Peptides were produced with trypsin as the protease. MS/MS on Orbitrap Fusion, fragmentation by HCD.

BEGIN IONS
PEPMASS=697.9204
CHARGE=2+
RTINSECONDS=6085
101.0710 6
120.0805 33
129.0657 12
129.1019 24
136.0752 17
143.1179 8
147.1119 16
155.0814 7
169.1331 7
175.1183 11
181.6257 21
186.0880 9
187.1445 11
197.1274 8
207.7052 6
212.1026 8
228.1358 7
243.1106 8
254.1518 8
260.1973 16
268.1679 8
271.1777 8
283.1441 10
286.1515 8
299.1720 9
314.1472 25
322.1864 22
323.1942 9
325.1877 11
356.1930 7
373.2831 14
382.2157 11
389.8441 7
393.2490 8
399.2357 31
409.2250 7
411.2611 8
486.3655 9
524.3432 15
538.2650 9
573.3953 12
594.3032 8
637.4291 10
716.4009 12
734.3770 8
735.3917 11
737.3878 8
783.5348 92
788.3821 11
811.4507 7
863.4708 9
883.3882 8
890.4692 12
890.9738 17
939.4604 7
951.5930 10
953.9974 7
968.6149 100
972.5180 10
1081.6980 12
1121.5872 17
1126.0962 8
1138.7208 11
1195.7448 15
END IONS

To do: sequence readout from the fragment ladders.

The precursor ion (m/z 697.9204, charge 2+) has a neutral mass of 1393.826 Da.

Beginning at water plus a proton (19.018), read the y ions from the C-terminus:
y1 147.1119: +128.0941 = K
y2 260.1973: +113.0854 = L/I
y3 373.2831: +113.0858 = L/I
y4 486.3655: +113.0824 = L/I
y5 573.3953: +87.0298 = S
y7 783.5348: +210.1395 = a gap (could be L/I + P, in either order)
y9 968.6149: +185.0801 = a gap (could be A + N, or G + Q, in either order)
y10 1081.6980: +113.0831 = L/I
y11 1138.7208: +57.0228 = G
y12 1195.7448: +57.0240 = G
From the end of the y ladder to the whole peptide (MH+): 199.09 = a gap (could be A + Q, in either order)

For the b series, read from the N-terminus and start from a proton (1.007):
b? 129.0657: +128.0584 = a gap (could be Q, or A + G, in either order)
b? 314.1472: +185.0815 = a gap (could be A + N, or G + Q, in either order)

Given the precursor mass, the b ion at 129.0657 and the y ion at 1195.7448 break bonds that are 71.03 apart: A

From these steps alone: [128.0584]AGGL[185.0801][210.1395]SLLLK. I and L are not distinguished.

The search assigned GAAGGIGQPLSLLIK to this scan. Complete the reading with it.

128.0584 Da is GA, whose residues add up to 128.059.
185.0801 Da is GQ, whose residues add up to 185.080.
210.1395 Da is PL, whose residues add up to 210.137.
Calculated mass 1393.829 Da; observed 1393.826 Da.

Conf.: 99%
Peak assignments: 101.0710 a2 | 129.0657 b2 | 129.1019 y1-H2O | 147.1119 y1 | 186.0880 internal-GQ | 228.1358 internal-GGI | 260.1973 y2 | 286.1515 a5 | 299.1720 internal-IGQ | 314.1472 b5 | 356.1930 internal-GIGQ | 373.2831 y3 | 409.2250 b6-H2O | 411.2611 internal-PLSL | 486.3655 y4 | 524.3432 internal-PLSLL | 573.3953 y5 | 594.3032 b8-H2O | 637.4291 internal-PLSLLI | 783.5348 y7 | 951.5930 y9-NH3 | 968.6149 y9 | 1081.6980 y10 | 1138.7208 y11 | 1195.7448 y12